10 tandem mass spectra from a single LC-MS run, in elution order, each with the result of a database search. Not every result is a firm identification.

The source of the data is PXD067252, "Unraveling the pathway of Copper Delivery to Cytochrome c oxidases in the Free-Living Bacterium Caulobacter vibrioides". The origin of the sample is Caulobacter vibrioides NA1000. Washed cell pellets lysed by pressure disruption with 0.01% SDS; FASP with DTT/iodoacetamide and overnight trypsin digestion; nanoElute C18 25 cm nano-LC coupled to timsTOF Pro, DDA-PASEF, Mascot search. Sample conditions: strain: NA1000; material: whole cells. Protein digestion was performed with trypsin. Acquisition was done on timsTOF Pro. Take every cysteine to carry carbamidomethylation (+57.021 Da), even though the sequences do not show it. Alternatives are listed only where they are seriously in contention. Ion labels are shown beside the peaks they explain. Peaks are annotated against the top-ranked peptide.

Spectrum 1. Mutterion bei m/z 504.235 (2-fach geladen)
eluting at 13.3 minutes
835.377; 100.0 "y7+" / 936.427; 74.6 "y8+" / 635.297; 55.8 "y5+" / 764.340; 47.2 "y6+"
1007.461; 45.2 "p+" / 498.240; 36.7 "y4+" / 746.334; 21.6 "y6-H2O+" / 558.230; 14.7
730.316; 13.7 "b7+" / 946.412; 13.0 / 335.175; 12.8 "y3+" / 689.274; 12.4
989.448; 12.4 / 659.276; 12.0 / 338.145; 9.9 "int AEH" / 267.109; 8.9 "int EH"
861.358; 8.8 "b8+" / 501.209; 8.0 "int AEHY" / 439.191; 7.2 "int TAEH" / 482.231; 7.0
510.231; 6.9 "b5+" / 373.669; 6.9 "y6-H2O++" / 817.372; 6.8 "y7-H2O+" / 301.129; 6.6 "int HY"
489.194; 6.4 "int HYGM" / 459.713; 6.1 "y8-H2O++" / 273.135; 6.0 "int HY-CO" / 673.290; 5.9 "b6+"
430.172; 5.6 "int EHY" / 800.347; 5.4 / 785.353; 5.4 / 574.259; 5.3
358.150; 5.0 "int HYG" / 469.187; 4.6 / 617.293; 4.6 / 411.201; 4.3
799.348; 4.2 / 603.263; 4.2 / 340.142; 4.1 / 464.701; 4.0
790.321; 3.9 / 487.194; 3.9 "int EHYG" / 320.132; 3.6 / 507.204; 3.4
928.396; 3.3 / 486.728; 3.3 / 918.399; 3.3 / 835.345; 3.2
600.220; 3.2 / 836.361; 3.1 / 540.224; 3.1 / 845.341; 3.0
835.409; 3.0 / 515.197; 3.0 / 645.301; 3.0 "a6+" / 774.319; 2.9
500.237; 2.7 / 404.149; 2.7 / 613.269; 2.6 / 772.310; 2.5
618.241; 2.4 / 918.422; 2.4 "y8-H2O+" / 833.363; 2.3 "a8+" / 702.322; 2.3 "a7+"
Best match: ATAEHYGMK (confident)
Backbone bonds with an ion: 8 of 8; Protein: Chromosomal replication initiator protein DnaA (dnaA, B8GWW5); Location: 405-413

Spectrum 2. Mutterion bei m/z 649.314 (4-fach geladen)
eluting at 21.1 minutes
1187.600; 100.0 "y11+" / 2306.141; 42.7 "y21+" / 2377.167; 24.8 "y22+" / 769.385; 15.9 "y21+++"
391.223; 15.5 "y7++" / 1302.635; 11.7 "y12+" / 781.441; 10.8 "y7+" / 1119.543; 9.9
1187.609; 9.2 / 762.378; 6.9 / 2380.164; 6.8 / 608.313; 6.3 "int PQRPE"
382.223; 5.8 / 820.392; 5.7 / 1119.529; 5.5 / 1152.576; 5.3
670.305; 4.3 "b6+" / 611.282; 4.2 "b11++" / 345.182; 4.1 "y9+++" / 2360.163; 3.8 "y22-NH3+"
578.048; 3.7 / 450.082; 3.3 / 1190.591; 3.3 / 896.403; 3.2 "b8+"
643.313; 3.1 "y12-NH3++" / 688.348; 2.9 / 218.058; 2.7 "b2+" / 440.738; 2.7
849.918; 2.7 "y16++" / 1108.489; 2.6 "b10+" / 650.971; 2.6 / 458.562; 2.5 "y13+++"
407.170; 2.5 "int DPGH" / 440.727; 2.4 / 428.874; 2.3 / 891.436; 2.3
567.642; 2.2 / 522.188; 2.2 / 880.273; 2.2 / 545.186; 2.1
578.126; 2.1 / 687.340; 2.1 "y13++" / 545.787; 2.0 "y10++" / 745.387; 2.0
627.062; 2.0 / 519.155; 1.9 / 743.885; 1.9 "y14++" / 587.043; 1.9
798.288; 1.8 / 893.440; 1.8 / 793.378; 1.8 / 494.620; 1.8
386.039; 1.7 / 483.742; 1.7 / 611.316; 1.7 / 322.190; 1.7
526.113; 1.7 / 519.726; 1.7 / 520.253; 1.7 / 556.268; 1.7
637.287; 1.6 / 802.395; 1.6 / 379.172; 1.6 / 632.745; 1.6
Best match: GCAPQRPEPDLADPGHDPQRPAGR (probable)
Backbone bonds with an ion: 11 of 23; Protein: Holdfast synthesis protein HfsA (hfsA, A0A0H3CCB5); Location: 341-364

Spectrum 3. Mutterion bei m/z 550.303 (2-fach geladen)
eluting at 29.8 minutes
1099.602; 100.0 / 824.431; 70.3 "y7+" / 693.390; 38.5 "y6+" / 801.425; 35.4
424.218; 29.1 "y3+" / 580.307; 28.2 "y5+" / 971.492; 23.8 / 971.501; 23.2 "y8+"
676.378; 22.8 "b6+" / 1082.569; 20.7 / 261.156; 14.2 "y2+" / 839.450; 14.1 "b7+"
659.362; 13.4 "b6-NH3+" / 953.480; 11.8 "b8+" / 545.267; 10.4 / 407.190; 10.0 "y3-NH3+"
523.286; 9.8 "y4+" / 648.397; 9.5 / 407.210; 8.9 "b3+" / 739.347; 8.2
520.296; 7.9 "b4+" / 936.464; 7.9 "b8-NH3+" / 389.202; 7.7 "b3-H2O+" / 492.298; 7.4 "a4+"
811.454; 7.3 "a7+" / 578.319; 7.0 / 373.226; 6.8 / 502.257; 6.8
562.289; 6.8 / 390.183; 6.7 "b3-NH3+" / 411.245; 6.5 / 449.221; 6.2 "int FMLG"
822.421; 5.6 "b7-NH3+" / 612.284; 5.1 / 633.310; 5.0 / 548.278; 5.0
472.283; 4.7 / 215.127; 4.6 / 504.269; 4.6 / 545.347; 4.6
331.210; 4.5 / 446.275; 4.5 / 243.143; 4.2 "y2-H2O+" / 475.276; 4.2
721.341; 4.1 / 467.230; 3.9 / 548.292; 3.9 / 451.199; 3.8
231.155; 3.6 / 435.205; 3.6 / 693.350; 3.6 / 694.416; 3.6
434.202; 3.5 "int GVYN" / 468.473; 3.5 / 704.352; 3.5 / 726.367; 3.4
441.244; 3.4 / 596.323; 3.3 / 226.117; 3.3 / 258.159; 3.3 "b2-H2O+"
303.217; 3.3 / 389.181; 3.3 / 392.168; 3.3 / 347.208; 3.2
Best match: KFMLGVYNK (confident)
Backbone bonds with an ion: 8 of 8; Protein: Uncharacterized protein CC_3663 (CC_3663, Q9A2A3); Location: 27-35

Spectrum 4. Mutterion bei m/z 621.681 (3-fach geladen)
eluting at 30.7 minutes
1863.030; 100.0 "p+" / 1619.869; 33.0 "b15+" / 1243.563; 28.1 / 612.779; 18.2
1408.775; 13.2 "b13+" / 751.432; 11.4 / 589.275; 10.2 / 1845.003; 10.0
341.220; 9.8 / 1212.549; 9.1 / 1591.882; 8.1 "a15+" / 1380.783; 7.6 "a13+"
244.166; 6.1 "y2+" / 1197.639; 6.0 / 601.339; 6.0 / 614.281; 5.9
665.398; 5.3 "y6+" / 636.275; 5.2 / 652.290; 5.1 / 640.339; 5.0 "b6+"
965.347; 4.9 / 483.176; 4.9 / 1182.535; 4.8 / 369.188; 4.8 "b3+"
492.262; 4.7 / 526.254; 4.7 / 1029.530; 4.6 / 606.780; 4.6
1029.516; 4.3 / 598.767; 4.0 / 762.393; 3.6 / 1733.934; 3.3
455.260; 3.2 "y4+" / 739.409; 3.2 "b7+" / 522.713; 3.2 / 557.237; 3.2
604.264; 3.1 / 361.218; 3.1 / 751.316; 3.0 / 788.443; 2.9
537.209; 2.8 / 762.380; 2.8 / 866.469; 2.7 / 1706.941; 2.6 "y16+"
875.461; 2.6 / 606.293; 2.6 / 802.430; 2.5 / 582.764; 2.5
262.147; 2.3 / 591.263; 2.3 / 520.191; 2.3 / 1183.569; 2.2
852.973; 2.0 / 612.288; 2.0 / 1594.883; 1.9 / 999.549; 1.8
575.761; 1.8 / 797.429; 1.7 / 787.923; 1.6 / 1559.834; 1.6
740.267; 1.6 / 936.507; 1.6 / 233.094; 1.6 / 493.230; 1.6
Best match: RPDGTLVTAMRPIPNPK (probable)
Backbone bonds with an ion: 7 of 16; Protein: Stalk-specific protein X (stpX, A0A0H3C927); Location: 100-116
Probably mixed in: LTYDPEALPPK (2+), giving y3+ 341.22, b4+ 493.23, y7+ 751.43, y9+ 1029.53

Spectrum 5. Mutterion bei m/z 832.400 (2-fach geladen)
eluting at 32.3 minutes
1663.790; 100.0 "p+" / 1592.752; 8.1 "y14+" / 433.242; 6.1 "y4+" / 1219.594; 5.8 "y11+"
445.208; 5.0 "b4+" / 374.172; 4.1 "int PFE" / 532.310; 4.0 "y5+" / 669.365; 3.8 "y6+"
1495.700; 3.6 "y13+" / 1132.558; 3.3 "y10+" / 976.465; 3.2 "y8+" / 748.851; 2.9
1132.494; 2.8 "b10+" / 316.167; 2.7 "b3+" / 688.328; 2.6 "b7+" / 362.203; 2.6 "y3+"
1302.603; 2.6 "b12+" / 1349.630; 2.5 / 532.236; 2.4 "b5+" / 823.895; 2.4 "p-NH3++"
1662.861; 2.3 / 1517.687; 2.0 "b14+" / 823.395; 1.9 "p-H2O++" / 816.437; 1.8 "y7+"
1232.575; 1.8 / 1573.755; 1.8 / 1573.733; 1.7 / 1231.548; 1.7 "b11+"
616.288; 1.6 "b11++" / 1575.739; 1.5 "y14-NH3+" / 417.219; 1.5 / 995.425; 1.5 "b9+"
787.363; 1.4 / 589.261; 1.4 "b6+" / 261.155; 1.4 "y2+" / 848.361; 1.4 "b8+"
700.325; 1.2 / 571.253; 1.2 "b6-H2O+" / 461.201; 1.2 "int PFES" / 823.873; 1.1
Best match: APFESGVCFHVATNK (confident)
Backbone bonds with an ion: 14 of 14; Protein: Lipoprotein (CCNA_01534, A0A0H3C865); Location: 27-41

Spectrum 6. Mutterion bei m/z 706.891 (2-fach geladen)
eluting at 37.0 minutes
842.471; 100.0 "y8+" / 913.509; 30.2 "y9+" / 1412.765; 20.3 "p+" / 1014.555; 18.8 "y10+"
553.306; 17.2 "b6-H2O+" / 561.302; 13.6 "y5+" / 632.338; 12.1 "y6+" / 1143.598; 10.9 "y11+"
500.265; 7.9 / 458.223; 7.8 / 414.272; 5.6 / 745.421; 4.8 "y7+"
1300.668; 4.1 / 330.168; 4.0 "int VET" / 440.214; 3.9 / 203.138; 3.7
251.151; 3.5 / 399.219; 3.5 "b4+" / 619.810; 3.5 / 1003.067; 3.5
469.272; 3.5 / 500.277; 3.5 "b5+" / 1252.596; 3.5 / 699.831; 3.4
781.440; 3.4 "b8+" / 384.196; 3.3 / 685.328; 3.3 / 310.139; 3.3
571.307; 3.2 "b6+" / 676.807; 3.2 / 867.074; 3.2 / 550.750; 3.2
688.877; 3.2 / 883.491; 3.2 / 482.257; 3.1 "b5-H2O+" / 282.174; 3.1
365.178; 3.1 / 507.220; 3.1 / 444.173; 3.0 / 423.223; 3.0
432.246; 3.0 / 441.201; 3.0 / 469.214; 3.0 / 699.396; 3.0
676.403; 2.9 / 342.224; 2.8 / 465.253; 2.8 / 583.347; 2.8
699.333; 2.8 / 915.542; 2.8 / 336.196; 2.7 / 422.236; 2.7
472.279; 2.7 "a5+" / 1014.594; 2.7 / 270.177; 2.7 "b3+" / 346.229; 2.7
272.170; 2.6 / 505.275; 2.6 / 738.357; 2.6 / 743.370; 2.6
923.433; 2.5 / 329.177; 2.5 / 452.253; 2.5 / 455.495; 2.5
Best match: LGVETAPLAESLGR (confident)
Backbone bonds with an ion: 7 of 13; Protein: Molybdopterin molybdenumtransferase (CCNA_03315, A0A0H3CCZ0); Location: 28-41

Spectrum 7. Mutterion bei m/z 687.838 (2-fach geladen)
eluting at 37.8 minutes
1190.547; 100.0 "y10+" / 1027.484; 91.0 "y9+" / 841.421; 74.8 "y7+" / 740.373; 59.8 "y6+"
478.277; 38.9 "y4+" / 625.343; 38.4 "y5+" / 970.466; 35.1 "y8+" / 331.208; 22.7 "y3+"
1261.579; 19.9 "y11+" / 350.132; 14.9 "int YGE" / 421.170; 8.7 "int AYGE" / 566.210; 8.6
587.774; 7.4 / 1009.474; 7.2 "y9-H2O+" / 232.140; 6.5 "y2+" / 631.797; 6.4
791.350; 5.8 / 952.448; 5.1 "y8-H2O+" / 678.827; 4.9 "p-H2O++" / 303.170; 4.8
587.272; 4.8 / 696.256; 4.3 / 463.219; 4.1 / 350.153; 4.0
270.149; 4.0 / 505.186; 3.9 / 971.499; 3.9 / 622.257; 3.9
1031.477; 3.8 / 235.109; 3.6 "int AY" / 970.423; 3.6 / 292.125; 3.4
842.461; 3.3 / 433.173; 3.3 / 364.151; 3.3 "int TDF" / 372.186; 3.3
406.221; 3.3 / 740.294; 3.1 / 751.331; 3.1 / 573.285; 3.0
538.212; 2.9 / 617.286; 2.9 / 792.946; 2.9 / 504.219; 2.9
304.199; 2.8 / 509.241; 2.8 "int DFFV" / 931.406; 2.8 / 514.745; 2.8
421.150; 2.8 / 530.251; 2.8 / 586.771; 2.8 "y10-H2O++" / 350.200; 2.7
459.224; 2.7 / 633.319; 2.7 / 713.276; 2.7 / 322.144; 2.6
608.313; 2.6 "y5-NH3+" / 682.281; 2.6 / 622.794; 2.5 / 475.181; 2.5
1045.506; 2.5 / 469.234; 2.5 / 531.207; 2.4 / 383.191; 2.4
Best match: IAYGETDFFVGR (confident)
Backbone bonds with an ion: 10 of 11; Protein: Magnesium and cobalt transport protein CorA (CCNA_03285, A0A0H3CBZ0); Location: 93-104

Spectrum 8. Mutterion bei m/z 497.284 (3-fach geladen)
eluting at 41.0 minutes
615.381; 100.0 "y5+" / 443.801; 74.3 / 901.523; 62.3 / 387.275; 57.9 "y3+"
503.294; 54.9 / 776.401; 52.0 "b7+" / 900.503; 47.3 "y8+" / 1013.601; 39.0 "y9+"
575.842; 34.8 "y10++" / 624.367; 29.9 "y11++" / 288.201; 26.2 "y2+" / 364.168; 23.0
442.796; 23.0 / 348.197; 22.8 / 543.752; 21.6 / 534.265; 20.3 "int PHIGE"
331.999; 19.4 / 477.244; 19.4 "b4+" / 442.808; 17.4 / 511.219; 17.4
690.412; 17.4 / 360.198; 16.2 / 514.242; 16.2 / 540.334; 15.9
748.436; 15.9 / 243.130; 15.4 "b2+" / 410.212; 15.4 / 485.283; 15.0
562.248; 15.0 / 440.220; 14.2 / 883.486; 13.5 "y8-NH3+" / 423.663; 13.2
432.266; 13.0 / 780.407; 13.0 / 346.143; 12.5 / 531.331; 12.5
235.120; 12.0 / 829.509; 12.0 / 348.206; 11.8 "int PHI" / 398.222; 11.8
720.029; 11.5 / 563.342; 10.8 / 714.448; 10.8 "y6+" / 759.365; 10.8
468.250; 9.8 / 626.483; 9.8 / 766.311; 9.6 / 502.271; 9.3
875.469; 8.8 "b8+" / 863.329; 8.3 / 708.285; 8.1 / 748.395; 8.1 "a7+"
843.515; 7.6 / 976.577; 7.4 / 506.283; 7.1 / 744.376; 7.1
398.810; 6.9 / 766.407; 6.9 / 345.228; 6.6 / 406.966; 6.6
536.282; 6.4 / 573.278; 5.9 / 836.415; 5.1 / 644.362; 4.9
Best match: LEPHIGEVLDVLR (confident)
Backbone bonds with an ion: 8 of 12; Protein: 4-diphosphocytidyl-2-C-methyl-D-erythritol kinase (ispE, B8H510); Location: 229-241

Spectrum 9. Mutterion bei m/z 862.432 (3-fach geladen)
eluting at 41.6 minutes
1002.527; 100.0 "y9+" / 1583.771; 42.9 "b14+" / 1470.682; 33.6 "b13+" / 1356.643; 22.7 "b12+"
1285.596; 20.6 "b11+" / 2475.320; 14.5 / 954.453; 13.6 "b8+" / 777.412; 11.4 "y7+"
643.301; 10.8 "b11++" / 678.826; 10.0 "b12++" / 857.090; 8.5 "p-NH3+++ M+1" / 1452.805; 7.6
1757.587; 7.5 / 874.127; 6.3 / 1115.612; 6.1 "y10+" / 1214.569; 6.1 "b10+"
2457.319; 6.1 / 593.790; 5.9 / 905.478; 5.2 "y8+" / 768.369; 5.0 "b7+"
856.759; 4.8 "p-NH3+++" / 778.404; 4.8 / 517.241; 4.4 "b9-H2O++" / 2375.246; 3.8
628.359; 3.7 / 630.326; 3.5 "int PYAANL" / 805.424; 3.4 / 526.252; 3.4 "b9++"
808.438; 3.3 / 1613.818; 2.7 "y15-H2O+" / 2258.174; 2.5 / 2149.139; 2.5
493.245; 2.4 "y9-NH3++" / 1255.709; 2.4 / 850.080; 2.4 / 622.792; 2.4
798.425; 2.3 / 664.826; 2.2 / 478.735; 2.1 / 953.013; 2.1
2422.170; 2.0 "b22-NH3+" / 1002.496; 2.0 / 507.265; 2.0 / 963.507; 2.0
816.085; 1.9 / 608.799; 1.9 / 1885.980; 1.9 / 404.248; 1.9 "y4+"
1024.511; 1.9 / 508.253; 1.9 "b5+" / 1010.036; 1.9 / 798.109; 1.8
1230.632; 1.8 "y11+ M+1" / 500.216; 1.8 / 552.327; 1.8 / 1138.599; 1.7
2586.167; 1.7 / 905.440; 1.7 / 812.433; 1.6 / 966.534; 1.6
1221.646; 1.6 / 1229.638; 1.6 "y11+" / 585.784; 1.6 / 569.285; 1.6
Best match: LAEGHPYWPYAANLPQPEFGSLK (confident)
Backbone bonds with an ion: 12 of 22; Protein: Xaa-pro dipeptidyl-peptidase (CCNA_02237, A0A0H3CBJ5); Location: 469-491

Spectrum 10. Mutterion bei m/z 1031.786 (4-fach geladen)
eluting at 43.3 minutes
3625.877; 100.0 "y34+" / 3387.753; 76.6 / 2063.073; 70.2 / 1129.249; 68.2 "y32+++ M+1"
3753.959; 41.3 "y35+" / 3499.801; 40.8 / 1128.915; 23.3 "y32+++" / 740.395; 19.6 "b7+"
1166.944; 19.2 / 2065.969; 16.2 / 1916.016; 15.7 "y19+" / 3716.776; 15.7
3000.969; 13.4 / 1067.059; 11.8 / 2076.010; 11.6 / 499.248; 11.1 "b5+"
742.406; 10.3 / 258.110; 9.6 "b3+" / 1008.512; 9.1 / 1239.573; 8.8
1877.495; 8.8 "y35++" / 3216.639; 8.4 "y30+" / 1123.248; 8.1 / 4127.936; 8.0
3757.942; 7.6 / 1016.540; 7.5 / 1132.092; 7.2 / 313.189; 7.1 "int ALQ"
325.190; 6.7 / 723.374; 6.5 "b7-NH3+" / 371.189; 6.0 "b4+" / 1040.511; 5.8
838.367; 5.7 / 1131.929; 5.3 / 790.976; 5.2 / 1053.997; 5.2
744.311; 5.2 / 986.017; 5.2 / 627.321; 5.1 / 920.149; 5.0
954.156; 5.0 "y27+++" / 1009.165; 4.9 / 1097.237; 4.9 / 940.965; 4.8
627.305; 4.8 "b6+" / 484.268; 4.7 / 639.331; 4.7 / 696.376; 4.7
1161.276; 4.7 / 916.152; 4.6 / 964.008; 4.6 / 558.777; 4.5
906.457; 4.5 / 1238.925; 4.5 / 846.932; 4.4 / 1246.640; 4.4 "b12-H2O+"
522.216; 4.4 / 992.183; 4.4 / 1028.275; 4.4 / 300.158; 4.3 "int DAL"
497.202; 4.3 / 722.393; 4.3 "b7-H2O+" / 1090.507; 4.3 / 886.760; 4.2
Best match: ADALQQLPADQIDRVEVMTNPSAAYRPDGSGGVINLITK (possible)